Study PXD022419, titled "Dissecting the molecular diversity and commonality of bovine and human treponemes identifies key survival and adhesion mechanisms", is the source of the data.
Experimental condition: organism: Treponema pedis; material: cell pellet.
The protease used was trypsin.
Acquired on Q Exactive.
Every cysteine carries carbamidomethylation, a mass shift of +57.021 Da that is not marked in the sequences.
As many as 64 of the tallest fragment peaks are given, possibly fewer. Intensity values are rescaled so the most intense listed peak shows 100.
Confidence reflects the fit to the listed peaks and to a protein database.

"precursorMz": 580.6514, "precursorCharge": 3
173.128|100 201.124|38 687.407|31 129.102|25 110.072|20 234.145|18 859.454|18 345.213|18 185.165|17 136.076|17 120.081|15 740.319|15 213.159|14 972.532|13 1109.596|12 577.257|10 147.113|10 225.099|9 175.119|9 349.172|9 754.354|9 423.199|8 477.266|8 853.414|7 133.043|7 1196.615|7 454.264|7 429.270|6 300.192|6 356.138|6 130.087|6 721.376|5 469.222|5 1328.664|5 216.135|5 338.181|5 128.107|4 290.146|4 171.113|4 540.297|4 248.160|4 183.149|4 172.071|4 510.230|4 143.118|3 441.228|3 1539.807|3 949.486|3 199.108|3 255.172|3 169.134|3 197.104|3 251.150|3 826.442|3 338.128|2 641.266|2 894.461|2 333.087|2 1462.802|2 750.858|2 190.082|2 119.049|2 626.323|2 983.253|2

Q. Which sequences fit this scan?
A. SLVLMSHLGDPLKDSK
Reliability: 0.99
Other contenders: none found

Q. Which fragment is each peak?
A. a(2) 173.128; b(2) 201.124; y(6) 687.407; y(1)-H2O 129.102; imm H 110.072; y(2) 234.145; y(8) 859.454; internal LV-CO 185.165; internal LV 213.159; y(9) 972.532; y(10) 1109.596; y(1) 147.113; internal SH 225.099; y(3) 349.172; internal HLGD 423.199; y(4) 477.266; internal DPLK 454.264; b(3) 300.192; internal MSH 356.138; y(1)-NH3 130.087; internal LMSH 469.222; y(2)-H2O 216.135; internal SHL 338.181; internal LG 171.113; internal LG-CO 143.118; internal SH-CO 197.104; internal HL 251.150; internal MSH-H2O 338.128

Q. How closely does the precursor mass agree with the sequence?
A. The theoretical value, m/z 580.6502, yields a relative error of +2.1 ppm.